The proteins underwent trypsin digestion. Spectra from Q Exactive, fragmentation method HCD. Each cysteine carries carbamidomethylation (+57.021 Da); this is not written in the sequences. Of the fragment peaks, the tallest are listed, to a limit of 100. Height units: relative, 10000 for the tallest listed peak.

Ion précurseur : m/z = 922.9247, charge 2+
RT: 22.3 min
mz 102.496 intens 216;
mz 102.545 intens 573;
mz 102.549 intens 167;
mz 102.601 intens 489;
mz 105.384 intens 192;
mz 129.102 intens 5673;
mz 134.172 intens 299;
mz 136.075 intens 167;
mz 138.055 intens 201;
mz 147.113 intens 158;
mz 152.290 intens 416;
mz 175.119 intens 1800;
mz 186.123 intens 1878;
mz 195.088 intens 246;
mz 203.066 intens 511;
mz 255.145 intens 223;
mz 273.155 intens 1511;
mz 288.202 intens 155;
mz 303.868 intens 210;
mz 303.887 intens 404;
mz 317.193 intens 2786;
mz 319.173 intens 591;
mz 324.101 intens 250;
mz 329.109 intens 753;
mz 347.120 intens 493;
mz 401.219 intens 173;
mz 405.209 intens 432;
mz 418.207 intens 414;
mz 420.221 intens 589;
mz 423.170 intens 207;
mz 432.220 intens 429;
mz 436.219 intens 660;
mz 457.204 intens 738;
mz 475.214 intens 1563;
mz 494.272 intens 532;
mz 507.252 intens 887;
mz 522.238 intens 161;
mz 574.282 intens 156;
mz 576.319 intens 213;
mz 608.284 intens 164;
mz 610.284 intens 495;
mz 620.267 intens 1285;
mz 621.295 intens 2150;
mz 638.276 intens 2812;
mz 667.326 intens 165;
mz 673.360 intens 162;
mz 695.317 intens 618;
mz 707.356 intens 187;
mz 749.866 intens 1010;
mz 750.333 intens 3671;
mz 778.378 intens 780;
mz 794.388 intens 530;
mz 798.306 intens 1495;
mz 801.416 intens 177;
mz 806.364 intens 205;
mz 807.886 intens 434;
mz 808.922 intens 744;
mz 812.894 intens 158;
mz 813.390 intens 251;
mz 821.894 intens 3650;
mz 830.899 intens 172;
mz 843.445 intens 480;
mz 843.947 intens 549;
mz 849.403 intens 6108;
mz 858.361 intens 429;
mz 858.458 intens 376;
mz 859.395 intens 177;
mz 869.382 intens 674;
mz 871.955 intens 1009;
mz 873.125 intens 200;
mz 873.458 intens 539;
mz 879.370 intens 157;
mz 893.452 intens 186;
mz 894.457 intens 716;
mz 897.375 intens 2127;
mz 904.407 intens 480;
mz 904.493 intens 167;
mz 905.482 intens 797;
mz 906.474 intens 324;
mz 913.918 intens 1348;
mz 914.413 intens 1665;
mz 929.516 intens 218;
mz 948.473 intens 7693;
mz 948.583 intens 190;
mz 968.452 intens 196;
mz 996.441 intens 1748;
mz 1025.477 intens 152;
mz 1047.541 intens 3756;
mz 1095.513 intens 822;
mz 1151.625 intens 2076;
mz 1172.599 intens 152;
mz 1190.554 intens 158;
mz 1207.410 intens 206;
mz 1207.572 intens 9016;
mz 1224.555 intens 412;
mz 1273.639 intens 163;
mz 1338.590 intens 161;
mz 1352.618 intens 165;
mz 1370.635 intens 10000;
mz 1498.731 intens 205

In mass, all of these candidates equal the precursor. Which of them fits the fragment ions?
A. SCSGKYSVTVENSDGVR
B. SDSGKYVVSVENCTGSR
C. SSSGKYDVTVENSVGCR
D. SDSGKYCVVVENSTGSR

Option: D; peptide: SDSGKYCVVVENSTGSR. Matches (b and y ions) = 2 for A, 13 for B, 2 for C and 25 for D.

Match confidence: high, 99%
Assignments: {"imm(Y)": 136.075, "y1": 175.119, "internal GK": 186.123, "b2": 203.066, "internal SGK-H2O": 255.145, "internal SGK": 273.155, "y3": 319.173, "internal YC": 324.101, "b4-H2O": 329.109, "b4": 347.120, "y4": 420.221, "internal YCV": 423.170, "internal SGKY": 436.219, "b5-H2O": 457.204, "b5": 475.214, "y5": 507.252, "internal YCVV": 522.238, "a6": 610.284, "b6-H2O": 620.267, "y6": 621.295, "b6": 638.276, "y13^2": 749.866, "y7": 750.333, "y14^2": 778.378, "b7": 798.306, "y15-H2O^2": 812.894, "y15-H2O^2 M+1": 813.390, "y15^2": 821.894, "y8": 849.403, "a8": 869.382, "b8-H2O": 879.370, "b8": 897.375, "precursor-H2O^2": 913.918, "precursor-NH3^2": 914.413, "y9": 948.473, "a9": 968.452, "b9": 996.441, "y10": 1047.541, "b10": 1095.513, "y11-NH3": 1190.554, "y11": 1207.572, "b11": 1224.555, "b12": 1338.590, "y12-H2O": 1352.618, "y12": 1370.635, "y13": 1498.731}